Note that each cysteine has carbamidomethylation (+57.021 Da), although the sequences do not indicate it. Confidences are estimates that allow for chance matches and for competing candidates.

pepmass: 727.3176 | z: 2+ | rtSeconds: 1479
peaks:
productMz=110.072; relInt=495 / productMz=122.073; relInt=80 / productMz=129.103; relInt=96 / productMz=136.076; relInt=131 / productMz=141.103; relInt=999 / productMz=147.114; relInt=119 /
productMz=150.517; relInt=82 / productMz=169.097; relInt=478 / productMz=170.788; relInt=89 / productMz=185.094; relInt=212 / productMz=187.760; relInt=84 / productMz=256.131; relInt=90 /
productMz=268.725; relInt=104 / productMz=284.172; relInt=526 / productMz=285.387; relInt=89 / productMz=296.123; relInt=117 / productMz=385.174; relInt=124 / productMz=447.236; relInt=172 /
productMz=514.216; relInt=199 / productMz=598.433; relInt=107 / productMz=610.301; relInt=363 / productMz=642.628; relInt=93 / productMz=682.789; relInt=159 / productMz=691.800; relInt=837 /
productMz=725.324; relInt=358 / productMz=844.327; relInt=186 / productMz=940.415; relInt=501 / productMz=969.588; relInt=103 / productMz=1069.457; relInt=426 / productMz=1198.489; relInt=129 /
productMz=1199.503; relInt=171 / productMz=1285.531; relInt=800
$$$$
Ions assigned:
y1 147.11
y2 284.17
y3 447.24
y4 610.30
y5 725.32
y7 940.42
y8 1069.46
y9 1198.49
y10 1285.53
y11++ 691.80
b2 169.10
b3 256.13
b4 385.17
b5 514.22
b8 844.33
y1-H2O 129.10
y11-H2O++ 682.79
a2 141.10
int PS 185.09
imm. H 110.07
imm. Y 136.08
Proposed peptide: APSEESQDYYHK
How sure: very strong, 99%
Elemental formula: C63H88N16O24
Mass error: +3.4 ppm
Source protein: E1A-binding protein p400 (EP400, Q96L91)
Residues: 1280-1291
Organism: Homo sapiens
Observed mass: 1452.621 Da
Residues whose order the peaks leave open: S6-Q7

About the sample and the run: Taxon: Homo sapiens. Sample details: strain: HMEC; material: cell line. enzyme=trypsin. Tandem mass spectra were obtained by HCD.